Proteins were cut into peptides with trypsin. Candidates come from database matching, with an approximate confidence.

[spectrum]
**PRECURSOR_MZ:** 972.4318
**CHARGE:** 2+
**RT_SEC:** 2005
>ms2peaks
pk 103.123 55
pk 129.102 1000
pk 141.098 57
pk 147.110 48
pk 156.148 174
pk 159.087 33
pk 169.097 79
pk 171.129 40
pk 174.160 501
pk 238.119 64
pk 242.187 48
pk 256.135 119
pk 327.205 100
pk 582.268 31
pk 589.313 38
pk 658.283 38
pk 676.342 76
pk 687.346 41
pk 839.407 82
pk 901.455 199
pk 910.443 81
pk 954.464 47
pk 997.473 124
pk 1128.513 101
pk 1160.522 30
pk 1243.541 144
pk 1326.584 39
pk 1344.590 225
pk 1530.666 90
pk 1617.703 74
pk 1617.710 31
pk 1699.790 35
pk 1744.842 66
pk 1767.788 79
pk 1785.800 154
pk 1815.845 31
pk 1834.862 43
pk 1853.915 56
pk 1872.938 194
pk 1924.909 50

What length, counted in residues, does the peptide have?
It has 18 residues.

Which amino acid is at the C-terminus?
K, lysine.

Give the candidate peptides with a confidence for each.
GTPASWTDMSAYSGHTFK
How sure: secure

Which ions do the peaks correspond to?
129.102 y1-H2O, 238.119 b3-H2O, 582.268 b6-H2O, 589.313 y5, 658.283 internal PASWTD, 676.342 y6, 839.407 y7, 910.443 y8, 997.473 y9, 1128.513 y10, 1243.541 y11, 1326.584 y12-H2O, 1344.590 y12, 1530.666 y13, 1617.703 y14, 1767.788 y16-H2O, 1785.800 y16

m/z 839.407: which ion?
For m/z 839.407, the assignment is y7: the last 7 residues (YSGHTFK), charge 1+.

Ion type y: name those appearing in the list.
y5, y6, y7, y8, y9, y10, y11, y12, y13, y14 and y16.

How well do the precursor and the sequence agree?
The error is -1.5 ppm, given a calculated m/z of 972.4333.